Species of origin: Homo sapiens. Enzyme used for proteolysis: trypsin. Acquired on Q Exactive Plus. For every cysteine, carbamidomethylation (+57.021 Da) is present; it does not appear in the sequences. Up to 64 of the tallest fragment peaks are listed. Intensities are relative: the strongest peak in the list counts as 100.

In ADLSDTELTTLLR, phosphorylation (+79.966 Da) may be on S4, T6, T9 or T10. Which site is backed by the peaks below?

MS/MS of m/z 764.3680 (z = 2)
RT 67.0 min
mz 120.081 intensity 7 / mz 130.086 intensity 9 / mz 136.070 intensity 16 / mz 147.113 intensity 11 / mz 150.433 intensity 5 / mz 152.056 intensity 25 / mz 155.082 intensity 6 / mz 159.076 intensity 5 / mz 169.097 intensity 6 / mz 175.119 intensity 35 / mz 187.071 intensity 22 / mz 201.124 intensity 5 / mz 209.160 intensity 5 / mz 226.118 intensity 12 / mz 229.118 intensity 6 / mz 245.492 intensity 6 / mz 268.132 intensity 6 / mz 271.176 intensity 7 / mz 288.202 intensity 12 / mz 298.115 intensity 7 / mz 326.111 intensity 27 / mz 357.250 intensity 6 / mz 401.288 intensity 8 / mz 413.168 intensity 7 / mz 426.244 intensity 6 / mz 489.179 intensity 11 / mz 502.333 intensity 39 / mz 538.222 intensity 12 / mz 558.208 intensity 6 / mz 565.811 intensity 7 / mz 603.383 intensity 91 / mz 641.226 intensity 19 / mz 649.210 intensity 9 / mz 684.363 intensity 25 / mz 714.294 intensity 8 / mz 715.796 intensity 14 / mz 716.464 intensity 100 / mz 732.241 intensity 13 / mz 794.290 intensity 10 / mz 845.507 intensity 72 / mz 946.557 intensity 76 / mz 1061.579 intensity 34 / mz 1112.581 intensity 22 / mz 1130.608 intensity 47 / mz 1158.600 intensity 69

The answer is S4, corresponding to ADLS[Phospho]DTELTTLLR. With the modification on S4 there is a fit to y8 at 946.557 and y9 at 1061.579; with it on T6 there is not. The site that agrees with y5 at 603.383, y6 at 716.464 and y8 at 946.557 is S4 and not T9. Localization to S4 is in line with y5 at 603.383, y6 at 716.464 and y8 at 946.557; localization to T10 is not.

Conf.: 0.99
Ion assignments: y1 = 175.119 | y2 = 288.202 | y3 = 401.288 | y4 = 502.333 | y5 = 603.383 | y6 = 716.464 | y7 = 845.507 | y8 = 946.557 | y9 = 1061.579 | b2 = 187.071 | y2-NH3 = 271.176 | y10-H3PO4 = 1130.608 | y10-H3PO4++ = 565.811 | b7-H3PO4 = 714.294 | a2 = 159.076 | internal-DL-CO = 201.124 | internal-DL = 229.118